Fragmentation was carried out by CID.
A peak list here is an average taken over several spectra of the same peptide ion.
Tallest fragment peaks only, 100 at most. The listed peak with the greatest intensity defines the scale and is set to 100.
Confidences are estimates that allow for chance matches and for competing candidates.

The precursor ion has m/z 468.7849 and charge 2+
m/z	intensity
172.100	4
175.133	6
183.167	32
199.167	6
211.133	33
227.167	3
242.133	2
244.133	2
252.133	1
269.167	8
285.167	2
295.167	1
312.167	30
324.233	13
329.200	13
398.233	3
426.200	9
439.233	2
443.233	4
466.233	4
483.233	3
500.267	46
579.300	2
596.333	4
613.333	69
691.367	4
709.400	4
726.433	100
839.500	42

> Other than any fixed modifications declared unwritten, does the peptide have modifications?
No, nothing to report.

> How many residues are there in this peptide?
9 residues long.

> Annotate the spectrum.
y3+ (329.20), y4+ (443.23), y5+ (500.27), y6+ (613.33), y7+ (726.43), y8+ (839.50), b3+ (324.23), y3-NH3+ (312.17), y4-NH3+ (426.20), y5-NH3+ (483.23), y6-NH3+ (596.33), y7-NH3+ (709.40)

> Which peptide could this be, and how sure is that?
PLLLGNPGR
Confidence: firm
Lower-ranked matches: none

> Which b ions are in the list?
b3.